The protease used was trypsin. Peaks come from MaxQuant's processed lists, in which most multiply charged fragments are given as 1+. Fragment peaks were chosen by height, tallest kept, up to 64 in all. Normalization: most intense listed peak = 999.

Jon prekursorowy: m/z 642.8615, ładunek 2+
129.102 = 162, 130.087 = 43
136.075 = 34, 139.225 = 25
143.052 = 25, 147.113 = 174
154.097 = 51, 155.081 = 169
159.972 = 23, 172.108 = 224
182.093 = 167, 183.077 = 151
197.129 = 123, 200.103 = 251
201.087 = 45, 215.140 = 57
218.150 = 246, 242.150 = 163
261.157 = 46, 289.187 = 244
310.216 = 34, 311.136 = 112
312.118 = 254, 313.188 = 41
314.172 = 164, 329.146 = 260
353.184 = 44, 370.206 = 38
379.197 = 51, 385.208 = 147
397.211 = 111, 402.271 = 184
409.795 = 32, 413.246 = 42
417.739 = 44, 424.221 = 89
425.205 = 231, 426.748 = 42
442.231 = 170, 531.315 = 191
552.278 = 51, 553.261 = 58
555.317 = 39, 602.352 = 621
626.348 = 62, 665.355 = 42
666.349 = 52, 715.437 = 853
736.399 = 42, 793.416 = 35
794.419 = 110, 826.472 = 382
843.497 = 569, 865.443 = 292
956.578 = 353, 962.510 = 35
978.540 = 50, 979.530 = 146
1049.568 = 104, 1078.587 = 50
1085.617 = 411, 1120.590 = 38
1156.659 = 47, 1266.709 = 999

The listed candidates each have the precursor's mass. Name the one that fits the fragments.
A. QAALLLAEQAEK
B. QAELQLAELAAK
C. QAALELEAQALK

Answer: B

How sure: 99%
Peak identities: 147.113 y(1) +K; 218.150 y(2) +A; 289.187 y(3) +A; 402.271 y(4) +L; 531.315 y(5) +E; 602.352 y(6) +A; 715.437 y(7) +L; 843.497 y(8) +Q; 956.578 y(9) +L; 1085.617 y(10) +E; 1156.659 y(11) +A; 200.103 b(2) +QA; 329.146 b(3) +E; 442.231 b(4) +L; 129.102 y(1)-H2O; 130.087 y(1)-NH3; 826.472 y(8)-NH3; 413.246 y(8)-H2O^2+; 182.093 b(2)-H2O; 183.077 b(2)-NH3; 311.136 b(3)-H2O; 312.118 b(3)-NH3; 424.221 b(4)-H2O; 425.205 b(4)-NH3; 552.278 b(5)-H2O; 553.261 b(5)-NH3; 666.349 b(6)-NH3; 736.399 b(7)-H2O; 865.443 b(8)-H2O; 1049.568 b(10)-H2O; 172.108 a(2); 201.087 AE internal; 242.150 LQ internal; 313.188 QLA internal; 314.172 AEL internal; 385.208 AELA internal